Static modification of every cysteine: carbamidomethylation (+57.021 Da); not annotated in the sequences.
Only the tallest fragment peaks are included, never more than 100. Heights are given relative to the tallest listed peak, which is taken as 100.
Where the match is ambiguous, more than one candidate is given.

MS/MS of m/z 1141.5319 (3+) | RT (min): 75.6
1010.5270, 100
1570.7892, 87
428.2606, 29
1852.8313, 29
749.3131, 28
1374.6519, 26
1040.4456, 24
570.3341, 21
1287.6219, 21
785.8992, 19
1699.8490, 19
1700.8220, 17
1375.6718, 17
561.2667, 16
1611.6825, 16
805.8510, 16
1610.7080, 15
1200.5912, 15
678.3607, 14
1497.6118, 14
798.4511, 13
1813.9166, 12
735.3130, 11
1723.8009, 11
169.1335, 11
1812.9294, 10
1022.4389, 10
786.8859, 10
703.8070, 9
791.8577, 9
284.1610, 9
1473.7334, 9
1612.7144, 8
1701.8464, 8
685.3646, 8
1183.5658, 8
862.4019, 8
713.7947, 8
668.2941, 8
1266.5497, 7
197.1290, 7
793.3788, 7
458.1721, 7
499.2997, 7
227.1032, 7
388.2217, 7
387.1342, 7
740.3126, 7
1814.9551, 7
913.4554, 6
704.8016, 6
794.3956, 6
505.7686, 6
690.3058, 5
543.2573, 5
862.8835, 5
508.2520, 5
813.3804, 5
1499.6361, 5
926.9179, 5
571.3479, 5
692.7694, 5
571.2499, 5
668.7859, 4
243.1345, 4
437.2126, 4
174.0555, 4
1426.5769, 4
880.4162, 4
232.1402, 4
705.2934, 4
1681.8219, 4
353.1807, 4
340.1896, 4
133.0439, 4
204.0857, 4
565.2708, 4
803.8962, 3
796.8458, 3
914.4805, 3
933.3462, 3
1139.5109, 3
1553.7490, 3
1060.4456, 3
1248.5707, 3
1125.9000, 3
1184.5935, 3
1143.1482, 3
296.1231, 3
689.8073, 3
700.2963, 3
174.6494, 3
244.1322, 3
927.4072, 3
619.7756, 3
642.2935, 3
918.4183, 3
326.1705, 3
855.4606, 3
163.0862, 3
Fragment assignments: y2 at 232.14, y4 at 428.26, y5 at 499.30, y6 at 570.33, y7 at 685.36, y8 at 798.45, y10 at 1010.53, y10++ at 505.77, y11 at 1200.59, y12 at 1287.62, y13 at 1374.65, y14 at 1473.73, y15 at 1570.79, y15++ at 785.90, y16 at 1699.85, y17 at 1812.93, b4 at 437.21, b5 at 508.25, b6 at 565.27, b7 at 678.36, b8 at 793.38, b9 at 880.42, b10 at 1040.45, b12 at 1266.55, b13 at 1426.58, b13++ at 713.79, b14 at 1497.61, b14++ at 749.31, b15 at 1610.71, b15++ at 805.85, b16 at 1723.80, b16++ at 862.40, b17 at 1852.83, b17++ at 926.92, y11-NH3 at 1183.57, y15-NH3 at 1553.75, y16-H2O at 1681.82, b10-H2O at 1022.44, b14-H2O++ at 740.31, b15-H2O++ at 796.85, int PV-CO at 169.13, int PV at 197.13, int PE at 227.10, int LE at 243.13, int PVS at 284.16, int EPV at 326.17, int LEP at 340.19, int CPE at 387.13, int PECA at 458.17, int PVSSW[Trp->Kynurenin] at 561.27, imm C(cam) at 133.04
Call: LGHEAGIDSCPECAILEPVSSW[Trp->Kynurenin]PDLDAAPVGR
Chance of being right: 90%
Formula: C146H228N40O51S2; Calculated monoisotopic mass: 3421.5919 Da; Share of listed intensity explained: 72%; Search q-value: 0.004; Protein match: Inactive AA13 family lytic polysaccharide monooxygenase (AA13, Q2U8Y3); Position in protein: 59-90; Taxon: Aspergillus oryzae

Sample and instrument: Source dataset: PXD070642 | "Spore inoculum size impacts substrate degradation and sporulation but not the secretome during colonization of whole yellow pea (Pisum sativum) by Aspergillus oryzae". The study's record names Lathyrus oleraceus and Aspergillus oryzae RIB40. The sample: material: aqueous extract of colonized pea; time: 7 days; medium: whole yellow pea (solid-state fermentation). The sample was digested using trypsin. Instrument | Orbitrap Exploris 480.